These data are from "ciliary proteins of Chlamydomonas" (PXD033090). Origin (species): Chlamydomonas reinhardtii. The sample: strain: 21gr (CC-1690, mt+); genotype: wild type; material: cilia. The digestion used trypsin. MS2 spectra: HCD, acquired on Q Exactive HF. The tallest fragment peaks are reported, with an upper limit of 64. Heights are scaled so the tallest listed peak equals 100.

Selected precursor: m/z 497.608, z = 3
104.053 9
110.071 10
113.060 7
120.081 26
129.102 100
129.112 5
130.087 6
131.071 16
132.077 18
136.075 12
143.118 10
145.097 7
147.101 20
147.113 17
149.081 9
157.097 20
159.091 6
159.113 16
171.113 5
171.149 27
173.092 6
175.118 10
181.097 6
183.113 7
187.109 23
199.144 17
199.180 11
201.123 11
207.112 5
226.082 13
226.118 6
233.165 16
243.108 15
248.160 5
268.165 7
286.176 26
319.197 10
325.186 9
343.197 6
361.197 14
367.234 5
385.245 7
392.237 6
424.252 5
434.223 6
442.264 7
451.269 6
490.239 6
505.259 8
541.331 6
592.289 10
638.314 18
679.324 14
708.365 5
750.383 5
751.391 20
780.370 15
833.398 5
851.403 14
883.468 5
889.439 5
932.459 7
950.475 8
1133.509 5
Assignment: GVSVVVVATSSADATK
Reliability: 0.99
Mods: none; Elemental formula: C63H111N17O24; Calculated monoisotopic mass: 1489.7988 Da; Share of listed intensity explained: 42%; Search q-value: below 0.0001; Neutral mass: 1489.802 Da
Ions assigned: [(129.102, "a2+"), (130.087, "y1-NH3+"), (147.113, "y1+"), (157.097, "b2+"), (226.118, "b3-H2O+"), (248.160, "y2+"), (268.165, "internal VSV-H2O"), (286.176, "internal VSV"), (319.197, "y3+"), (325.186, "b4-H2O+"), (343.197, "b4+"), (385.245, "internal VSVV"), (424.252, "b5-H2O+"), (434.223, "y4+"), (442.264, "b5+"), (505.259, "y5+"), (541.331, "b6+"), (592.289, "y6+"), (679.324, "y7+"), (780.370, "y8+"), (833.398, "y9-H2O+"), (851.403, "y9+"), (932.459, "y10-H2O+"), (950.475, "y10+")]